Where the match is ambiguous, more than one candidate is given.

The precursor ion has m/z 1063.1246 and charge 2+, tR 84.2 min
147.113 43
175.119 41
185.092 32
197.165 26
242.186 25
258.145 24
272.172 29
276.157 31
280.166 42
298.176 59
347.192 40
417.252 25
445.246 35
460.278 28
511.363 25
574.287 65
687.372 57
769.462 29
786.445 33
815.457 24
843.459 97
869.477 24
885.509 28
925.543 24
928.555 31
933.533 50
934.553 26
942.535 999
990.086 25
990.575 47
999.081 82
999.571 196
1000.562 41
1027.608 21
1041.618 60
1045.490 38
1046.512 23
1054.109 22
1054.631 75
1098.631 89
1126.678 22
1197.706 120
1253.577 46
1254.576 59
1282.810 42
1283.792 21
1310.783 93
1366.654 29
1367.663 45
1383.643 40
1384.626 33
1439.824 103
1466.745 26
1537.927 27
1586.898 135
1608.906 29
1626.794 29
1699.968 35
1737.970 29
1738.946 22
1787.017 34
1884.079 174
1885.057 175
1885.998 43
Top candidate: KIPSLFEIVVRPTGQLAEK
ID confidence: 0.99
Molecular formula: C98H165N25O27 | Explained intensity: 73% | Cleavages seen: 16 of 18 | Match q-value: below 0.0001 | From protein: Zinc finger CCCH domain-containing protein 4 (ZC3H4, Q9UPT8) | Taxon: Homo sapiens | Observed mass: 2124.235 Da
Annotated peaks:
ion	m/z
y17(2+)	942.535
y9	999.571
y17	1884.079
y14	1586.898
y11	1197.706
y13	1439.824
y8	843.459
y12	1310.783
y10	1098.631
y18(2+)	999.081
PSLFE internal	574.287
IPS internal	298.176
PSLFEI internal	687.372
y17-H2O(2+)	933.533
y18-NH3(2+)	990.575
y1	147.113
b11	1282.810
IPS-H2O internal	280.166
y3	347.192
PSLF internal	445.246
y15	1699.968
y16	1787.017
PS internal	185.092
y2	276.157
b8	928.555
b14(2+)	769.462
y16-NH3(2+)	885.509
y4	460.278
b14	1537.927
b2	242.186
b18(2+)	990.086
b17(2+)	925.543
b7	815.457
y2-H2O	258.145
parent-H2O(2+)	1054.109
b10	1126.678
b9	1027.608

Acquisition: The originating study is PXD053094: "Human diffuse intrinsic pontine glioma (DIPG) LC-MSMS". Organism of origin: Homo sapiens. The study examines how H3.3K27M oncohistones drive CREB5/ID1 expression to sustain stem-like states in diffuse intrinsic pontine glioma cells, and how CREB5 cooperates with BRG1. Flag-tag immunoprecipitation coupled with mass spectrometry was used to identify interaction partners of a Flag-tagged bait, compared with an empty-vector control. Whole-cell lysates of DIPG cells immunoprecipitated with anti-Flag affinity gel, eluates run on SDS-PAGE, Coomassie-stained bands excised, in-gel digested and analysed by LC-MS/MS on a Q Exactive HF; database search against human UniProt at 1% FDR. Sample conditions: material: anti-Flag immunoprecipitate from whole-cell lysate; extract: Flag affinity pull-down, SDS-PAGE gel bands. The digestion used trypsin. Acquisition details: instrument Q Exactive HF, fragmentation HCD.